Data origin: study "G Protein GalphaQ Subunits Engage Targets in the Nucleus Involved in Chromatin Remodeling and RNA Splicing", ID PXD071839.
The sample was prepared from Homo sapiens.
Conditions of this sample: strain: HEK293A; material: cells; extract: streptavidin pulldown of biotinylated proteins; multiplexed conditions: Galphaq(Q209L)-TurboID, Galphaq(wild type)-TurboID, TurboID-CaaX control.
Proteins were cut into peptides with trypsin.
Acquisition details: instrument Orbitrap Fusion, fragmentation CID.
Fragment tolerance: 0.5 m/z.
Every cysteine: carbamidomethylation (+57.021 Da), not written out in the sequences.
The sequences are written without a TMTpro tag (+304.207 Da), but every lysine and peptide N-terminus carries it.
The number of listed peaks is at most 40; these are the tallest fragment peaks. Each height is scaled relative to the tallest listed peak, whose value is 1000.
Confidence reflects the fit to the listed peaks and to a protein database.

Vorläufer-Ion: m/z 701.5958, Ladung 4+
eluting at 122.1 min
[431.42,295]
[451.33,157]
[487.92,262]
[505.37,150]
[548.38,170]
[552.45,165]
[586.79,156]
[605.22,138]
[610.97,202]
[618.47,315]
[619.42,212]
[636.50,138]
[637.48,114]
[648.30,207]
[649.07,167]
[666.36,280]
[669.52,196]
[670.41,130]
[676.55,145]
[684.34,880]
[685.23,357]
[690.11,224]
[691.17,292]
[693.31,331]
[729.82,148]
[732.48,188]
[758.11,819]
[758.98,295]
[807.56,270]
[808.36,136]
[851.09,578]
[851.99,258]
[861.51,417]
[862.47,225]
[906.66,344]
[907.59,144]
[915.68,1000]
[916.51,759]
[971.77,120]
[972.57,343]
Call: SLLNEIESVYDEHQEQHSEGR
Confidence in the match: 90%
PTMs: only the fixed ones | Formula: C112[13C]7H184N32[15N]2O44 | Error: +5.7 ppm | Explained intensity: 35% | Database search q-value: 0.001 | From protein: Paired amphipathic helix protein Sin3b (SIN3B, O75182) | Protein positions: 623-643 | Protein's organism: Homo sapiens | Neutral mass: 2802.354 Da | Order taken from the database: S1-L2, D11-R21
Fragment assignments: 505.37 is b2+, 618.47 is b3+, 676.55 is y11++, 732.48 is b4+, 758.11 is y12++, 807.56 is y13++, 851.09 is y14++, 861.51 is b5+, 862.47 is b5+ isotope, 915.68 is y15++